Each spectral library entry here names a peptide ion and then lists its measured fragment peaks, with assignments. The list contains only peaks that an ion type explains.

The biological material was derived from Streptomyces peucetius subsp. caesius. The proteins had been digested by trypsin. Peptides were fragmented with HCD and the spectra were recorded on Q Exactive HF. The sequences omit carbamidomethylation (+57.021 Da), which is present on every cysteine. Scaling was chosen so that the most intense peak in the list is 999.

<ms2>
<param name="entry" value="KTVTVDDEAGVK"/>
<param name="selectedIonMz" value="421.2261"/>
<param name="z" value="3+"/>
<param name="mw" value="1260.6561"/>
<mz>129.102 412.257 430.265 374.240 147.113 733.340 303.204 618.310 88.040 503.283 130.086 102.055 173.128 201.124 329.219 245.077 215.103 529.333 206.631 231.061 715.325 203.066 230.149 511.320 716.313 373.134</mz>
<RelativeIntensity>999 926 708 635 583 572 517 497 409 406 343 279 270 251 236 210 195 182 145 135 135 129 120 98 94 92</RelativeIntensity>
<label>"y1-H2O" "b4-H2O" "b4" "y4" "y1" "y7" "y3" "y6" "Imm-D" "y5" "y1-NH3" "Imm-E" "internal TV-CO" "internal TV" "b3" "internal DE" "internal VD" "b5" "b4-H2O++" "internal DD" "y7-H2O" "internal DD-CO" "b2" "b5-H2O" "y7-NH3" "internal DEAG"</label>
</ms2>
Match probability: 99%

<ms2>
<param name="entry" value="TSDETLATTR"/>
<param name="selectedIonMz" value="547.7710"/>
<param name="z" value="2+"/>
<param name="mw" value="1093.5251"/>
<mz>448.252 662.382 561.337 906.453 161.092 189.087 791.425 175.119 286.101 377.215 171.077 245.077 304.115 276.169 415.146 203.066 773.418 86.097 346.124 993.480 84.045 213.086 231.099</mz>
<RelativeIntensity>999 866 766 759 750 601 465 409 365 350 233 223 168 139 119 115 115 108 106 104 102 95 79</RelativeIntensity>
<label>"y4" "y6" "y5" "y8" "a2" "b2" "y7" "y1" "b3-H2O" "y3" "b2-H2O" "internal DE" "b3" "y2" "b4-H2O" "internal SD" "y7-H2O" "Imm-L/I" "internal DET" "y9" "Imm-E-H2O" "internal ET-H2O" "internal ET"</label>
</ms2>
Match probability: 99%